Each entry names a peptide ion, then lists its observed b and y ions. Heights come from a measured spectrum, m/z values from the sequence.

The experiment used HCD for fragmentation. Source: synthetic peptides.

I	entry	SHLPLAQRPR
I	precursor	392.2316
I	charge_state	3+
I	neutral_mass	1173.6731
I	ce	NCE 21
| m/e | RA (%) | Ion |
| ---: | ---: | ---: |
| 175.119 | 1.00 | y1 |
| 225.098 | 40.99 | b2 |
| 272.172 | 1.00 | y2 |
| 338.182 | 17.00 | b3 |
| 419.256 | 79.00 | y7++ |
| 475.798 | 100.00 | y8++ |
| 544.328 | 1.00 | y9++ |
//

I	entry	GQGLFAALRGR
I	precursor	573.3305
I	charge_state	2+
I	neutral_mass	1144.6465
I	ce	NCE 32
| m/e | RA (%) | Ion |
| ---: | ---: | ---: |
| 175.119 | 21.00 | y1 |
| 186.087 | 66.99 | b2 |
| 232.140 | 28.00 | y2 |
| 243.109 | 100.00 | b3 |
| 286.685 | 3.00 | y5++ |
| 322.204 | 7.00 | y6++ |
| 356.193 | 18.99 | b4 |
| 388.242 | 7.00 | y3 |
| 395.738 | 25.00 | y7++ |
| 452.280 | 17.00 | y8++ |
| 480.791 | 54.98 | y9++ |
| 501.326 | 11.00 | y4 |
| 503.261 | 5.00 | b5 |
| 544.820 | 18.01 | y10++ |
| 572.363 | 24.00 | y5 |
| 643.400 | 39.99 | y6 |
| 645.336 | 2.00 | b7 |
| 758.420 | 3.00 | b8 |
| 790.468 | 56.98 | y7 |
| 903.552 | 7.00 | y8 |
| 914.521 | 11.00 | b9 |
| 960.574 | 28.00 | y9 |
| 971.542 | 15.00 | b10 |
//

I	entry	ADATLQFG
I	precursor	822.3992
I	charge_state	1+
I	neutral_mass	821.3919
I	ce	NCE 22
| m/e | RA (%) | Ion |
| ---: | ---: | ---: |
| 187.071 | 4.00 | b2 |
| 351.166 | 48.00 | y3 |
| 359.156 | 9.00 | b4 |
| 464.250 | 17.00 | y4 |
| 472.240 | 42.99 | b5 |
| 600.299 | 93.02 | b6 |
| 636.335 | 6.00 | y6 |
| 747.367 | 100.00 | b7 |
//

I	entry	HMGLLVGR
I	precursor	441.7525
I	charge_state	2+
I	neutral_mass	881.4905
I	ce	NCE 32
| m/e | RA (%) | Ion |
| ---: | ---: | ---: |
| 175.119 | 13.00 | y1 |
| 232.140 | 4.00 | y2 |
| 269.107 | 38.99 | b2 |
| 326.128 | 3.00 | b3 |
| 331.209 | 5.00 | y3 |
| 439.212 | 4.00 | b4 |
| 444.293 | 8.00 | y4 |
| 552.296 | 3.00 | b5 |
| 557.377 | 6.00 | y5 |
| 614.398 | 100.00 | y6 |
| 651.365 | 1.00 | b6 |
| 745.439 | 71.00 | y7 |
//

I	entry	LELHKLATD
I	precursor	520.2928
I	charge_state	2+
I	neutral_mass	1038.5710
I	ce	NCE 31
| m/e | RA (%) | Ion |
| ---: | ---: | ---: |
| 134.045 | 9.00 | y1 |
| 235.092 | 46.00 | y2 |
| 243.134 | 98.00 | b2 |
| 306.130 | 6.00 | y3 |
| 342.687 | 28.00 | y6++ |
| 356.218 | 6.00 | b3 |
| 367.732 | 1.00 | b6++ |
| 399.229 | 100.00 | y7++ |
| 403.250 | 8.00 | b7++ |
| 419.214 | 3.00 | y4 |
| 453.774 | 23.00 | b8++ |
| 463.751 | 27.00 | y8++ |
| 493.277 | 10.00 | b4 |
| 547.309 | 37.01 | y5 |
| 621.372 | 9.00 | b5 |
| 684.367 | 56.01 | y6 |
| 734.456 | 11.00 | b6 |
| 797.452 | 40.99 | y7 |
| 805.493 | 18.01 | b7 |
| 926.494 | 10.00 | y8 |
//

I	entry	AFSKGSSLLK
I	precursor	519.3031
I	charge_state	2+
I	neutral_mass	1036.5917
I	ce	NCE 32
| m/e | RA (%) | Ion |
| ---: | ---: | ---: |
| 147.113 | 60.99 | y1 |
| 219.113 | 37.99 | b2 |
| 260.197 | 22.00 | y2 |
| 306.145 | 9.00 | b3 |
| 366.734 | 13.00 | y7++ |
| 373.281 | 3.00 | y3 |
| 410.250 | 66.02 | y8++ |
| 434.240 | 1.00 | b4 |
| 460.313 | 5.00 | y4 |
| 483.785 | 48.00 | y9++ |
| 491.261 | 3.00 | b5 |
| 547.345 | 7.00 | y5 |
| 578.293 | 3.00 | b6 |
| 604.366 | 83.01 | y6 |
| 665.325 | 12.00 | b7 |
| 732.461 | 28.00 | y7 |
| 778.409 | 24.00 | b8 |
| 819.493 | 100.00 | y8 |
| 891.493 | 9.00 | b9 |
| 966.562 | 4.00 | y9 |
//

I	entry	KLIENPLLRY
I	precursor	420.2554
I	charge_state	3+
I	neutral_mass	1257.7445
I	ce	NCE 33
| m/e | RA (%) | Ion |
| ---: | ---: | ---: |
| 182.081 | 1.00 | y1 |
| 242.186 | 3.00 | b2 |
| 331.205 | 29.00 | y5++ |
| 338.182 | 8.00 | y2 |
| 355.270 | 13.00 | b3 |
| 451.266 | 100.00 | y3 |
| 484.313 | 13.00 | b4 |
| 564.350 | 43.99 | y4 |
| 598.356 | 23.00 | b5 |
| 661.403 | 25.00 | y5 |
| 695.409 | 2.00 | b6 |
//

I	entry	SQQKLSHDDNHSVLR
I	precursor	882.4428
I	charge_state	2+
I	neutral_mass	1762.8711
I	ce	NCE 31
| m/e | RA (%) | Ion |
| ---: | ---: | ---: |
| 175.119 | 21.00 | y1 |
| 216.098 | 28.00 | b2 |
| 288.203 | 8.00 | y2 |
| 344.156 | 27.00 | b3 |
| 387.271 | 5.00 | y3 |
| 472.251 | 9.00 | b4 |
| 474.303 | 12.00 | y4 |
| 546.763 | 3.00 | y9++ |
| 585.336 | 43.99 | b5 |
| 590.279 | 4.00 | y10++ |
| 611.362 | 9.00 | y5 |
| 645.795 | 2.00 | b11++ |
| 646.821 | 6.00 | y11++ |
| 672.367 | 16.00 | b6 |
| 710.868 | 25.00 | y12++ |
| 725.405 | 37.99 | y6 |
| 738.845 | 4.00 | b13++ |
| 774.898 | 21.00 | y13++ |
| 809.426 | 11.00 | b7 |
| 840.432 | 34.01 | y7 |
| 924.453 | 15.00 | b8 |
| 955.459 | 32.01 | y8 |
| 1039.480 | 16.00 | b9 |
| 1092.518 | 46.00 | y9 |
| 1153.523 | 4.00 | b10 |
| 1179.550 | 100.00 | y10 |
| 1290.582 | 6.00 | b11 |
| 1292.634 | 58.01 | y11 |
| 1420.729 | 18.01 | y12 |
| 1476.683 | 3.00 | b13 |
| 1548.788 | 5.00 | y13 |
| 1589.767 | 6.00 | b14 |
//

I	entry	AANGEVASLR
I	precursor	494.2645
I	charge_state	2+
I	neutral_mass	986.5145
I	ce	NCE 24
| m/e | RA (%) | Ion |
| ---: | ---: | ---: |
| 143.081 | 43.99 | b2 |
| 175.119 | 6.00 | y1 |
| 257.124 | 18.01 | b3 |
| 288.203 | 6.00 | y2 |
| 314.146 | 12.00 | b4 |
| 366.206 | 2.00 | y7++ |
| 375.235 | 30.00 | y3 |
| 423.227 | 36.01 | y8++ |
| 443.188 | 12.00 | b5 |
| 446.272 | 93.99 | y4 |
| 458.746 | 10.00 | y9++ |
| 542.257 | 7.00 | b6 |
| 545.341 | 100.00 | y5 |
| 613.294 | 2.00 | b7 |
| 674.383 | 30.00 | y6 |
| 700.326 | 1.00 | b8 |
| 731.405 | 73.00 | y7 |
| 845.448 | 66.02 | y8 |
| 916.485 | 2.00 | y9 |
//